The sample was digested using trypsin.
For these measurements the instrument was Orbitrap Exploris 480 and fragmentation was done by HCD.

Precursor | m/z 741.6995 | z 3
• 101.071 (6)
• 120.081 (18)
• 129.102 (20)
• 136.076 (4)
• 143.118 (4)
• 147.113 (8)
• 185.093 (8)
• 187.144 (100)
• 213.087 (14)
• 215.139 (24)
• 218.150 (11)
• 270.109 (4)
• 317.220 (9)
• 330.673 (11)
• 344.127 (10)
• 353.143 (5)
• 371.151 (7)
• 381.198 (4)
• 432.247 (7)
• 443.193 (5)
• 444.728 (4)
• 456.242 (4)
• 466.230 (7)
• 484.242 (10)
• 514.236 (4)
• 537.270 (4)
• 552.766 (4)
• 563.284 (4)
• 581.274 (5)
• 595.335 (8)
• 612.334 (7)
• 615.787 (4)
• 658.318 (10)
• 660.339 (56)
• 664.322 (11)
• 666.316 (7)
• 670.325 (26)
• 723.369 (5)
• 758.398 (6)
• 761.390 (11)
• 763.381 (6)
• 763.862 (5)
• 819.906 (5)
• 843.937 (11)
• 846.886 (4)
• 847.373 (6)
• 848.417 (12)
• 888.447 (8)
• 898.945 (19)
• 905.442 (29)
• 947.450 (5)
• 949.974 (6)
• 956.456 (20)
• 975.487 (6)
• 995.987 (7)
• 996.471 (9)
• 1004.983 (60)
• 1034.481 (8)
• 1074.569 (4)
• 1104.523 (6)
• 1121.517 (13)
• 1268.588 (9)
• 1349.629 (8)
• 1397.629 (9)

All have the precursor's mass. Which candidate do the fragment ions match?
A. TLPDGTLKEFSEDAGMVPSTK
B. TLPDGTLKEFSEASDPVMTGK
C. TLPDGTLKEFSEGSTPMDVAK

The answer is C, TLPDGTLKEFSEGSTPMDVAK.

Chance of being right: 99%
Matched peaks:
m/z 147.113: y1
m/z 218.150: y2
m/z 317.220: y3
m/z 432.247: y4
m/z 563.284: y5
m/z 660.339: y6
m/z 330.673: y6++
m/z 761.390: y7
m/z 381.198: y7++
m/z 848.417: y8
m/z 905.442: y9
m/z 1034.481: y10
m/z 1121.517: y11
m/z 1268.588: y12
m/z 1397.629: y13
m/z 819.906: y15++
m/z 898.945: y17++
m/z 956.456: y18++
m/z 1004.983: y19++
m/z 670.325: y19+++
m/z 215.139: b2
m/z 484.242: b5
m/z 129.102: y1-H2O
m/z 947.450: y18-H2O++
m/z 996.471: y19-NH3++
m/z 466.230: b5-H2O
m/z 187.144: a2
m/z 185.093: internal PD-CO
m/z 213.087: internal PD
m/z 270.109: internal PDG
m/z 344.127: internal PMD
m/z 443.193: internal PMDV
m/z 514.236: internal PMDVA
m/z 612.334: internal PDGTLK
m/z 120.081: F immonium